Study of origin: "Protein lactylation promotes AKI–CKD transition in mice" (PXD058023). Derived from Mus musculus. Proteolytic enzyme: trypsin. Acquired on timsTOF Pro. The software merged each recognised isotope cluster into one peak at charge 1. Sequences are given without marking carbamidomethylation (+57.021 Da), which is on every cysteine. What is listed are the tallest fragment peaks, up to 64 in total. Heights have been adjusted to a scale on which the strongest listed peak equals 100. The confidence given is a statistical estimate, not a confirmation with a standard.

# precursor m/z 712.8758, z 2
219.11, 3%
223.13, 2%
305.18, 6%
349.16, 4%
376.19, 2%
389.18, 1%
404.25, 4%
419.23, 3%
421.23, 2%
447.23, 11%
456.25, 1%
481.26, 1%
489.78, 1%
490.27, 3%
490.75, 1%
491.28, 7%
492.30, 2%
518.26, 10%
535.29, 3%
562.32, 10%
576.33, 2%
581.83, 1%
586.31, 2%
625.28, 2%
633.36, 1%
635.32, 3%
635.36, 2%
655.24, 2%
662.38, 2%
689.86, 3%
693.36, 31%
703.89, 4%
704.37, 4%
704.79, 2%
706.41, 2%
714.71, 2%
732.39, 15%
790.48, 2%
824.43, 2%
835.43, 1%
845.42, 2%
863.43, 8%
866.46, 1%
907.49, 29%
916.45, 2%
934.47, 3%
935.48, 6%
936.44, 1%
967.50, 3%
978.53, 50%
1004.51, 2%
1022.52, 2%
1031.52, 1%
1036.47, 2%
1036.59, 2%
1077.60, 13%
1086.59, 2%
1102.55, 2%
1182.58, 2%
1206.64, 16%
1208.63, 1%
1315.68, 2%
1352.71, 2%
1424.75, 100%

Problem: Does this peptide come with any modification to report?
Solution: Yes, the peptide carries hydroxyisobutyrylation on K6.

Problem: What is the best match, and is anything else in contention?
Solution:
1) AFEVAK[hydroxyisobutyryl]MASVTGK: fairly confident, 90%

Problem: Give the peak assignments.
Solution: 1424.75: prec, 978.53: y9, 693.36: y7, 907.49: y8, 1206.64: y11, 732.39: b6, 1077.60: y10, 447.23: b4, 518.26: b5, 562.32: y6, 863.43: b7, 491.28: y5, 305.18: y3, 404.25: y4, 704.37: prec-NH3 2+, 934.47: b8, 219.11: b2, 419.23: a4, 845.42: b7-H2O, 1102.55: b10-H2O, 916.45: b8-H2O, 376.19: internal FEV, 481.26: y9-NH3 2+, 389.18: internal MASV, 835.43: a7

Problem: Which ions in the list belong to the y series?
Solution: y3, y4, y5, y6, y7, y8, y9, y10 and y11.

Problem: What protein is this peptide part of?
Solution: Glycerol-3-phosphate dehydrogenase, mitochondrial (Gpd2, Q64521), residues 505 to 517.